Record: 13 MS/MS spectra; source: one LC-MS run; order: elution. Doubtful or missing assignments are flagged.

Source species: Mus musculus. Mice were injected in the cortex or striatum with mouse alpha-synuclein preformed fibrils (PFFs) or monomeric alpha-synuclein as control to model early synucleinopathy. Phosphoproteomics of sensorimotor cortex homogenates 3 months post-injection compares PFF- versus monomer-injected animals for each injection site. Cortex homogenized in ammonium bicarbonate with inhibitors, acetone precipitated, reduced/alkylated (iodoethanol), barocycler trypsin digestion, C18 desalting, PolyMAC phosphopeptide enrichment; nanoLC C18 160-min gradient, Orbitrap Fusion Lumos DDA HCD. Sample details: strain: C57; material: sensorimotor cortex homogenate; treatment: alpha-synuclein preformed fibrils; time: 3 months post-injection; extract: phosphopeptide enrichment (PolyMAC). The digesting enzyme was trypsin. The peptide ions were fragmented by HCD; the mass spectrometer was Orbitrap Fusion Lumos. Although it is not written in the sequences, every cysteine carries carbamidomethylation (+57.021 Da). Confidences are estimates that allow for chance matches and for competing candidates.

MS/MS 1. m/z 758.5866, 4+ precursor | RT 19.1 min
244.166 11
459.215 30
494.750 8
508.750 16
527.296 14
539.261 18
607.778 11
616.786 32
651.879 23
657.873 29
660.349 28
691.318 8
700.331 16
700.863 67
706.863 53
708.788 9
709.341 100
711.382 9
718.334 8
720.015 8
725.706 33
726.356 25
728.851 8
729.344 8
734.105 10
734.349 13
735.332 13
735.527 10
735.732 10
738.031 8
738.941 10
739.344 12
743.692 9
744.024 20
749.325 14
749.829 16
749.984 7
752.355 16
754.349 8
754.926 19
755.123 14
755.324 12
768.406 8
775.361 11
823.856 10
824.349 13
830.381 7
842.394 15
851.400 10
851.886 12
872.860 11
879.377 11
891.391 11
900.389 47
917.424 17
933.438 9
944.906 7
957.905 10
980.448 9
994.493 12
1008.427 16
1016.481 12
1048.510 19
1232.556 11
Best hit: KRLDCEDVTDPSTEHSS[+79.9663]PEGPSPGPTR
Confidence: 0.60
Not ruled out: KRLDCEDVTDPSTEHS[+79.9663]SPEGPSPGPTR, probability 0.25
Fragment assignments (top candidate): 900.389 is y17++, 616.786 is b10++, 459.215 is b7++, 917.424 is b7, 1008.427 is y19++, 508.750 is b8++, 527.296 is y5, 734.349 is p-H3PO4++++ isotope, 1016.481 is b8, 994.493 is y10, 755.324 is b19+++, 1232.556 is b10, 607.778 is b10-H2O++, 891.391 is y17-H2O++, 734.105 is p-H3PO4++++, 957.905 is y18++, 851.400 is y17-H3PO4++, 711.382 is y7, 768.406 is y8

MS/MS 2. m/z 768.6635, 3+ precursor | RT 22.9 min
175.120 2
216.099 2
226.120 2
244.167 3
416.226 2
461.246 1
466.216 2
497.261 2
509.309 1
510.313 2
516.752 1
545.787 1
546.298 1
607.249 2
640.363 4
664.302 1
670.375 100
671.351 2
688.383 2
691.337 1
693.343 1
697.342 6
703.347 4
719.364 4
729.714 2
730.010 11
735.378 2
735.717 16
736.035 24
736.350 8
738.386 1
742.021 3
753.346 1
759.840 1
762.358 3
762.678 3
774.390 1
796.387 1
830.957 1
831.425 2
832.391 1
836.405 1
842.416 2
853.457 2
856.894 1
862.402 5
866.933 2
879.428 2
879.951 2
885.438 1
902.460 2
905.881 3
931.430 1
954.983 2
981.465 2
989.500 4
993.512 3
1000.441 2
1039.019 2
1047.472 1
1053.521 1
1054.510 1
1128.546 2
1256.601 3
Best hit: [-17.0265]-QQEVTRKS[+79.9663]APSS[+79.9663]PTLDCEK
Confidence: 0.75
Not ruled out: [-17.0265]-QQEVT[+79.9663]RKSAPSS[+79.9663]PTLDCEK, probability 0.05; [-17.0265]-QQEVTRKS[+79.9663]APS[+79.9663]SPTLDCEK, probability 0.05
Fragment assignments (top candidate): 862.402 is y7, 993.512 is b9-H3PO4, 853.457 is b7, 497.261 is b9-H3PO4++, 466.216 is y8-H3PO4++, 607.249 is y10++, 664.302 is y5, 545.787 is b10-H3PO4++, 931.430 is y8-H3PO4

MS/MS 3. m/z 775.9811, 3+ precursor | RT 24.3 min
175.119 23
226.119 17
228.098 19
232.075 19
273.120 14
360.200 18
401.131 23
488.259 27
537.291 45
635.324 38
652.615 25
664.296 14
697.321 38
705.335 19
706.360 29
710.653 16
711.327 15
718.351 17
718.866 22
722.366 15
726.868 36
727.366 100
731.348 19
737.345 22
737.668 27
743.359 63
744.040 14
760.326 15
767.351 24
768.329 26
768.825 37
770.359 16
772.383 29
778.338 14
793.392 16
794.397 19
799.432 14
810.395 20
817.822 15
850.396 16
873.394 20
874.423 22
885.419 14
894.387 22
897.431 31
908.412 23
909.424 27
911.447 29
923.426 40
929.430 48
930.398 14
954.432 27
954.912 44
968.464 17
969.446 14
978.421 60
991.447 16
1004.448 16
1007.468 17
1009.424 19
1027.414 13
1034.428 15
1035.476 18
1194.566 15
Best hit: AGGSPAS[+79.9663]YHGS[+79.9663]PEASLCPQHR
Confidence: 0.70
Not ruled out: AGGSPASY[+79.9663]HGS[+79.9663]PEASLCPQHR, probability 0.25
Fragment assignments (top candidate): 978.421 is y17-H3PO4++, 537.291 is y4, 697.321 is y5, 897.431 is y7, 175.119 is y1, 894.387 is y15-H3PO4++, 810.395 is y6, 968.464 is y8, 793.392 is y6-NH3, 1194.566 is y10, 273.120 is b4, 778.338 is y13++, 1027.414 is y17++

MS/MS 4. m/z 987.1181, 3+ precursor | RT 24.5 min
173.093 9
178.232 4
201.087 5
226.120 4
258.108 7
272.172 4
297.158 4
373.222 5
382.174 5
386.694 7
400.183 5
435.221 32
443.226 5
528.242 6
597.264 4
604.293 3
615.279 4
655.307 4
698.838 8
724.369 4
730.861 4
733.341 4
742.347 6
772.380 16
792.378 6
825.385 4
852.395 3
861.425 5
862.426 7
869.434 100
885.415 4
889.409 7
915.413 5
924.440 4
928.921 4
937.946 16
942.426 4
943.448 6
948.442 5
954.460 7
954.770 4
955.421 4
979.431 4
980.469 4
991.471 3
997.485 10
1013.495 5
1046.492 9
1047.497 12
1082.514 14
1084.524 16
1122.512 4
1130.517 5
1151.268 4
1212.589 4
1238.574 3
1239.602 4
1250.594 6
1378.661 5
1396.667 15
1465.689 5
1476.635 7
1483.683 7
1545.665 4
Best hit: AKDQPDGTSLS[+79.9663]PAQSPSQSQPPAACTPR
Confidence: 0.98
Fragment assignments: 869.434 is y8, 435.221 is y8++, 772.380 is y7, 1084.524 is y10, 1396.667 is y13, 1082.514 is b11-H3PO4, 997.485 is y9, 698.838 is y13++, 1483.683 is y14, 386.694 is y7++, 1476.635 is b14, 954.460 is p-H3PO4+++, 528.242 is internal PSQSQ, 1250.594 is b13-H3PO4, 742.347 is y14++, 1013.495 is b10, 400.183 is internal QSPS, 1378.661 is b14-H3PO4, 443.226 is b4, 373.222 is y3, 1465.689 is b15-H3PO4, 655.307 is b6, 226.120 is internal QP, 297.158 is b3-H2O, 980.469 is y9-NH3, 1545.665 is b15-H2O, 825.385 is b17-H3PO4++, 272.172 is y2, 1212.589 is y11, 604.293 is y5

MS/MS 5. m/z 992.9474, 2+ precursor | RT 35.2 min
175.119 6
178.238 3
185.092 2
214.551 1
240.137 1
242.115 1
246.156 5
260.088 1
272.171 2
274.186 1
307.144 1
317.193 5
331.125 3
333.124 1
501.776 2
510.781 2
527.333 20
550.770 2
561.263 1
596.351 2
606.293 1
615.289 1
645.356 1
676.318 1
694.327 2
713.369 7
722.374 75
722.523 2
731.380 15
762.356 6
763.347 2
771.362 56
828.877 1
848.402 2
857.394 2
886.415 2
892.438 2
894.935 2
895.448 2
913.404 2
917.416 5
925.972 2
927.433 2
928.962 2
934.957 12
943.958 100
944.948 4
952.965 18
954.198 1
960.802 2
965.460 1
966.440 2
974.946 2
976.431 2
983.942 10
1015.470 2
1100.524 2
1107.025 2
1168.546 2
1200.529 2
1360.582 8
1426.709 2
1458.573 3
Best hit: [+42.0106]-AASGDPGSAESYRS[+79.9663]PLAAR
Confidence: 0.98
Fragment assignments: 943.958 is p-H3PO4++, 722.374 is y14-H3PO4++, 771.362 is y14++, 527.333 is y5, 983.942 is p-H2O++, 1360.582 is b14-H3PO4, 175.119 is y1, 762.356 is y14-H2O++, 246.156 is y2, 317.193 is y3, 1458.573 is b14, 331.125 is internal ASGD, 185.092 is b2, 694.327 is y6, 596.351 is y6-H3PO4, 501.776 is y9-H3PO4++, 857.394 is y16++, 1100.524 is y9, 550.770 is y9++, 615.289 is y10++, 828.877 is y15++, 676.318 is y6-H2O, 260.088 is internal SGD, 606.293 is y10-H2O++, 242.115 is internal PGS

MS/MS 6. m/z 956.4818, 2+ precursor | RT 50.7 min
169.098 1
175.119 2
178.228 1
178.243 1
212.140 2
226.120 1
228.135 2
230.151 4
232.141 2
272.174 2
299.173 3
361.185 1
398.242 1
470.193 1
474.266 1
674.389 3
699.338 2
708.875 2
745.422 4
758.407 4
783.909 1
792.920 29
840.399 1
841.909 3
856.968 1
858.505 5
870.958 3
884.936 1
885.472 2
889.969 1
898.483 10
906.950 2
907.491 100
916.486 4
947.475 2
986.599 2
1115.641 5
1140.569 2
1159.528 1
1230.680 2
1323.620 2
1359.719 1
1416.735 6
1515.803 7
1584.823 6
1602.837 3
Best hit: TKS[+79.9663]VGEDEKLASLLEGR
Confidence: 0.99
Fragment assignments: 907.491 is p-H3PO4++, 792.920 is y15-H3PO4++, 1515.803 is y14, 1416.735 is y13, 1584.823 is y15-H3PO4, 1115.641 is y10, 858.505 is y8, 230.151 is b2, 745.422 is y7, 758.407 is y14++, 299.173 is b3-H3PO4, 674.389 is y6, 841.909 is y15++, 986.599 is y9, 1230.680 is y11, 212.140 is b2-H2O, 232.141 is y2, 947.475 is p-H2O++, 175.119 is y1, 699.338 is b7-H3PO4, 708.875 is y13++, 361.185 is y3, 856.968 is y16-H3PO4++, 1359.719 is y12, 474.266 is y4, 398.242 is b4-H3PO4

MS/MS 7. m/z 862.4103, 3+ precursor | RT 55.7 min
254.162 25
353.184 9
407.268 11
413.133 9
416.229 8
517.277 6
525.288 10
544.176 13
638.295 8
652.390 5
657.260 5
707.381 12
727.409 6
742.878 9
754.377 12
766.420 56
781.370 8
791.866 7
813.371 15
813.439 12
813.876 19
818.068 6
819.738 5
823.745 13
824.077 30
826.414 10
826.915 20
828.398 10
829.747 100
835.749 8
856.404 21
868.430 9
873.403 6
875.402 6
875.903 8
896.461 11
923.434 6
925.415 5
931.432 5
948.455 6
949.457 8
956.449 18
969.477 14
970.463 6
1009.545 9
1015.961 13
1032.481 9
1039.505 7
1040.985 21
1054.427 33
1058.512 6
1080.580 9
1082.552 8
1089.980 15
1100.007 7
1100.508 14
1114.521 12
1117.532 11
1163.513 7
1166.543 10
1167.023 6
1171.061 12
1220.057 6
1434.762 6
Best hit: RPSS[+79.9663]LNDLDQSQDEREIDFLK
Confidence: 0.45
Not ruled out: RPS[+79.9663]SLNDLDQSQDEREIDFLK, probability 0.45
Fragment assignments (top candidate): 829.747 is p-H3PO4+++, 254.162 is b2, 1040.985 is b18-H3PO4++, 856.404 is p-H2O+++, 1089.980 is b18++, 1114.521 is b19-H3PO4++, 1171.061 is b20-H3PO4++, 754.377 is y12++, 407.268 is y3, 1117.532 is y19-H3PO4++, 525.288 is y8++, 1166.543 is y19++, 868.430 is y14++, 1032.481 is b17++, 1163.513 is b19++, 1039.505 is y17++, 1220.057 is b20++

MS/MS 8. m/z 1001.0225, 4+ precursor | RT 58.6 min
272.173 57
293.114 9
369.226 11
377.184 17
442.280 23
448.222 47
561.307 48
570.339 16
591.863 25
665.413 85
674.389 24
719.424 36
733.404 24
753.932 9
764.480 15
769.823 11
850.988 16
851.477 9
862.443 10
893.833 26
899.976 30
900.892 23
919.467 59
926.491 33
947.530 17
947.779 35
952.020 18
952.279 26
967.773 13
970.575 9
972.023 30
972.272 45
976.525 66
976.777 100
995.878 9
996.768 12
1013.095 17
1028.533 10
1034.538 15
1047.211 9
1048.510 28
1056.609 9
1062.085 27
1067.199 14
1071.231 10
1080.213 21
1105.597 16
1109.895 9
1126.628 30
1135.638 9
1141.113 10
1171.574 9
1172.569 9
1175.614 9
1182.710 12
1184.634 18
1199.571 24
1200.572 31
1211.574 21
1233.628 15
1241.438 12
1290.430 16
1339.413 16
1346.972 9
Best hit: [-17.0265]-QPPAALIKPASS[+79.9663]PPSQSASPVKPPS[+79.9663]PGTPALHVPAKPPR
Confidence: 0.65
Not ruled out: [-17.0265]-QPPAALIKPAS[+79.9663]SPPSQSASPVKPPS[+79.9663]PGTPALHVPAKPPR, probability 0.30
Fragment assignments (top candidate): 976.777 is p-H3PO4++++ isotope, 665.413 is y6, 976.525 is p-H3PO4++++, 272.173 is y2, 561.307 is b6, 448.222 is b5, 719.424 is y14++, 926.491 is y27+++, 1126.628 is b12-H3PO4, 899.976 is y17++, 1062.085 is y20++, 591.863 is y11++, 674.389 is b7, 1184.634 is y23++, 377.184 is b4, 1013.095 is y20-H3PO4++, 1105.597 is y21++, 850.988 is y17-H3PO4++, 1233.628 is b25-H3PO4++, 764.480 is y7, 1067.199 is y31+++, 996.768 is p-NH3++++, 1182.710 is y11, 369.226 is y3, 1141.113 is y22++, 753.932 is y15-H3PO4++, 1135.638 is y23-H3PO4++, 1109.895 is y32+++, 1056.609 is y21-H3PO4++, 970.575 is b10

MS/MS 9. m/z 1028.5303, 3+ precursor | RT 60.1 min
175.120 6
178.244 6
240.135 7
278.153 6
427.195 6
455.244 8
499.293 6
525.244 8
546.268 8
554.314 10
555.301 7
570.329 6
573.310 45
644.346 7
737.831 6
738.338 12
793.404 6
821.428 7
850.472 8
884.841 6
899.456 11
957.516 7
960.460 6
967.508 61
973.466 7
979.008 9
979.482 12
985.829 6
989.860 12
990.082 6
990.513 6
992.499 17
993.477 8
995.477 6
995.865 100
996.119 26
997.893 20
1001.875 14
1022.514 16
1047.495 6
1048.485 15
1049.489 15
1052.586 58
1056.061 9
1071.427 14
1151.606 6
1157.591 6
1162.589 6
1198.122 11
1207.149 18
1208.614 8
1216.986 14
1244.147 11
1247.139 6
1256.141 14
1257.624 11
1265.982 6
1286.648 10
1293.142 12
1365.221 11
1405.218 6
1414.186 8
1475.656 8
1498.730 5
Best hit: KQELANSSDVTLPDRPLS[+79.9663]PPLTAPPTMK
Confidence: 0.90
Fragment assignments: 995.865 is p-H3PO4+++, 967.508 is b18-H3PO4++, 1052.586 is y10, 573.310 is y5, 1207.149 is b23-H3PO4++, 1022.514 is p-H2O+++, 1256.141 is b23++, 1293.142 is y24++, 899.456 is y16++, 1244.147 is y24-H3PO4++, 1257.624 is y23++, 1365.221 is y26-H3PO4++, 1286.648 is b12, 1056.061 is y19++, 1208.614 is y23-H3PO4++, 850.472 is y16-H3PO4++, 1414.186 is y26++, 973.466 is b9, 644.346 is y6, 240.135 is b2-NH3, 555.301 is y5-H2O, 957.516 is y18-H3PO4++, 570.329 is b5, 1151.606 is y22-H3PO4++, 1405.218 is y26-H2O++, 1247.139 is b23-H2O++, 499.293 is b4, 985.829 is y27+++, 793.404 is y14++, 278.153 is y2, 1498.730 is b14

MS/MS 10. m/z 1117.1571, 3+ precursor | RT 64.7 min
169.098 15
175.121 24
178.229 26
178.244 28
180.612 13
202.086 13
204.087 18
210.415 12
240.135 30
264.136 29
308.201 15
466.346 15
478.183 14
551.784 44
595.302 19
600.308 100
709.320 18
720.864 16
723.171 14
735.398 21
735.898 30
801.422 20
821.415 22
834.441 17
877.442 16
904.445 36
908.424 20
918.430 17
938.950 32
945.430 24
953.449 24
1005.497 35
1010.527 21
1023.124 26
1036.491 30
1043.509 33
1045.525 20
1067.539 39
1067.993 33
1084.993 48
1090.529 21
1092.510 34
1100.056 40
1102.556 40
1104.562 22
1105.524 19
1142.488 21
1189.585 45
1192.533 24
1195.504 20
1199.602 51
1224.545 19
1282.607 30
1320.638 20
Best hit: AIQAGCSQEEDSVSLQS[+79.9663]LS[+79.9663]PPPSTGSLSNSR
Confidence: 0.25
Not ruled out: AIQAGCSQEEDSVS[+79.9663]LQSLS[+79.9663]PPPSTGSLSNSR, probability 0.10; AIQAGCSQEEDSVS[+79.9663]LQS[+79.9663]LSPPPSTGSLSNSR, probability 0.10
Fragment assignments (top candidate): 600.308 is y12++, 1199.602 is y12, 551.784 is y11++, 1102.556 is y11, 1005.497 is y10, 938.950 is y18-H3PO4++, 1282.607 is y24-H3PO4++, 175.121 is y1, 821.415 is y8

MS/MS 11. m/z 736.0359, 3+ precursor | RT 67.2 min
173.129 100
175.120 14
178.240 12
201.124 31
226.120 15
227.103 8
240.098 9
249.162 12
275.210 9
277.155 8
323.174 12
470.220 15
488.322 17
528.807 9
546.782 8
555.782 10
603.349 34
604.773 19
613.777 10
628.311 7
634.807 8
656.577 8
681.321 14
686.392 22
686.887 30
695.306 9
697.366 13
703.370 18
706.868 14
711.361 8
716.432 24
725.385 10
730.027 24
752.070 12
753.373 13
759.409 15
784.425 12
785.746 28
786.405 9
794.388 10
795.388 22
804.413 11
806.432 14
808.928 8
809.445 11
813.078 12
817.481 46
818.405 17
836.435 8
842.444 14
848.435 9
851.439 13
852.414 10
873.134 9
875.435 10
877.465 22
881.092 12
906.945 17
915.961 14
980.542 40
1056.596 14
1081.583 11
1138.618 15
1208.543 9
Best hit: KRTS[+79.9663]SIADEGTYTLDSILR
Confidence: 0.50
Not ruled out: KRTSS[+79.9663]IADEGTYTLDSILR, probability 0.30; KRT[+79.9663]SSIADEGTYTLDSILR, probability 0.20
Fragment assignments (top candidate): 817.481 is y7, 980.542 is y8, 603.349 is y5, 730.027 is p-H2O+++, 716.432 is y6, 604.773 is b11-H2O++, 703.370 is p-H3PO4+++, 488.322 is y4, 470.220 is b8++, 1138.618 is y10, 175.120 is y1, 753.373 is b6, 613.777 is b11++, 1208.543 is b11-H2O, 695.306 is b12++

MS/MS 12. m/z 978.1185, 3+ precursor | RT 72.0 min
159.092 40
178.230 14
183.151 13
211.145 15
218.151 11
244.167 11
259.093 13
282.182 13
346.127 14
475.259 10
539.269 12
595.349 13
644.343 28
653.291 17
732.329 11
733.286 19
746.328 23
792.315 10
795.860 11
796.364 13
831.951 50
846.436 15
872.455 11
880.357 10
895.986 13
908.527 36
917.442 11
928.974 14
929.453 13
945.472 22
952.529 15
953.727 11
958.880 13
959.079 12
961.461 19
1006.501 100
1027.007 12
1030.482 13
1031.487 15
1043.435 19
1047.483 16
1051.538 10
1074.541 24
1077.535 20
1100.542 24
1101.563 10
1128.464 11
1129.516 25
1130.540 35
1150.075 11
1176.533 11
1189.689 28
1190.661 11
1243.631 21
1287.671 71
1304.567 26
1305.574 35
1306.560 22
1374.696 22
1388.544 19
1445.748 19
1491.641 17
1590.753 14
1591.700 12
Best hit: AGSEECVFYTDEVASPLAPDLAKAS[+79.9663]PK
Confidence: 0.90
Fragment assignments: 1006.501 is y9, 1287.671 is y12, 908.527 is y9-H3PO4, 644.343 is y12++, 1189.689 is y12-H3PO4, 1100.542 is y20++, 1374.696 is y13, 945.472 is y18++, 1077.535 is y10, 733.286 is b7, 1445.748 is y14, 1043.435 is b9, 1388.544 is b12, 346.127 is internal SEE, 595.349 is y12-H3PO4++, 282.182 is internal PLA, 539.269 is y10++, 1027.007 is y19++, 244.167 is y2, 1150.075 is y21++, 880.357 is b8, 1051.538 is y20-H3PO4++

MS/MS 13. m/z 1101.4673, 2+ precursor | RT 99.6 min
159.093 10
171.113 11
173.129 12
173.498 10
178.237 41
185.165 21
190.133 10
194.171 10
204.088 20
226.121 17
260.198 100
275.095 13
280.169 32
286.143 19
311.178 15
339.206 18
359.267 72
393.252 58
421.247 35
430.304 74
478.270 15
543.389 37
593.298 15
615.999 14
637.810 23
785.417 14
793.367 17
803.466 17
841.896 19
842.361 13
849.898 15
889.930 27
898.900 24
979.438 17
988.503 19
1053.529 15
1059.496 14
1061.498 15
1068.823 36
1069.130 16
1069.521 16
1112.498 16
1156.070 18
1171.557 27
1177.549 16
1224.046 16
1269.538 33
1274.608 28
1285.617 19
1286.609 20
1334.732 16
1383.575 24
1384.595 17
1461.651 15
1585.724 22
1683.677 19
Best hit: [-17.0265]-QPVIGDQNS[+79.9663]DS[+79.9663]DEMLAVLK
Confidence: 0.99
Fragment assignments: 260.198 is y2, 430.304 is y4, 359.267 is y3, 393.252 is a4, 543.389 is y5, 421.247 is b4, 1269.538 is y11-H3PO4, 280.169 is a3, 898.900 is y16-H3PO4++, 286.143 is internal IGD, 803.466 is y7, 478.270 is b5, 593.298 is b6, 842.361 is y15-H3PO4++